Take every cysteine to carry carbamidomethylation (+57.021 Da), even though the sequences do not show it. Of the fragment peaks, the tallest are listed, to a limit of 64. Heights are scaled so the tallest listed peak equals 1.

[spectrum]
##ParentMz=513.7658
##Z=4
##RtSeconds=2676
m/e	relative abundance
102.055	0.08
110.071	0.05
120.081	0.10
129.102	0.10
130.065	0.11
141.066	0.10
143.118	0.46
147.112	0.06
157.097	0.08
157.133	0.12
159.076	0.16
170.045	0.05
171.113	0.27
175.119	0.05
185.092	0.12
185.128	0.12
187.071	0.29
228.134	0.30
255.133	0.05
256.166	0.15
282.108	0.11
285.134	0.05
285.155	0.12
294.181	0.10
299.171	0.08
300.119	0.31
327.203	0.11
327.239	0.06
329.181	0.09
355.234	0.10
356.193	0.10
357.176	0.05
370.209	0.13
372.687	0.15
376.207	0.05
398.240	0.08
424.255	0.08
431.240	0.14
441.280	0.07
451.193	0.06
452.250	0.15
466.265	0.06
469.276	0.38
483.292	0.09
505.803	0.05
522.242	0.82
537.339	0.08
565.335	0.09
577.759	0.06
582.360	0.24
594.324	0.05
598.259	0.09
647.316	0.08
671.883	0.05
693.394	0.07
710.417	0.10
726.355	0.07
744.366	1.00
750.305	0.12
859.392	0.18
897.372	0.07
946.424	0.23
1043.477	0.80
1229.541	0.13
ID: IAAVNLAGIGEPSDPSEHFK
How sure: 99%
Modified residues: none
Backbone bonds with an ion: 15 of 19
Organism: Homo sapiens
Observed mass: 2051.034 Da
Order taken from the database: I1-A2, A7-G8, G10-E11, S16-E17
Assignments:
| m/z | ion |
|---|---|
| 102.06 | imm(E) |
| 110.07 | imm(H) |
| 120.08 | imm(F) |
| 129.10 | y1-H2O |
| 143.12 | int AV-CO |
| 147.11 | y1 |
| 157.10 | int PS-CO |
| 157.13 | a2 |
| 159.08 | int GE-CO |
| 171.11 | int AV |
| 185.09 | int PS |
| 185.13 | b2 |
| 187.07 | int GE |
| 228.13 | int NL |
| 256.17 | b3 |
| 282.11 | int PSD-H2O |
| 285.13 | int HF |
| 285.16 | int AVN |
| 294.18 | y2 |
| 299.17 | int NLA |
| 300.12 | int PSD |
| 327.20 | int VNL |
| 327.24 | a4 |
| 355.23 | b4 |
| 356.19 | int AAVN |
| 357.18 | int GIGE |
| 372.69 | y6 2+ |
| 398.24 | int AVNL |
| 431.24 | y3 |
| 441.28 | a5 |
| 451.19 | int PSEH |
| 452.25 | b5-NH3 |
| 469.28 | b5 |
| 522.24 | y9 2+ |
| 565.34 | b6-NH3 |
| 577.76 | y10-H2O 2+ |
| 582.36 | b6 |
| 598.26 | int PSEHF |
| 647.32 | y5 |
| 693.39 | b8-NH3 |
| 710.42 | b8 |
| 726.36 | y6-H2O |
| 744.37 | y6 |
| 859.39 | y7 |
| 946.42 | y8 |
| 1043.48 | y9 |
| 1229.54 | y11 |

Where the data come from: Sample species: Homo sapiens. Conditions of this sample: material: right atrium biopsy; clinical group: mitral valve regurgitation; fraction: 8. Enzyme used for proteolysis: trypsin. Recorded with HCD fragmentation (instrument: Q Exactive).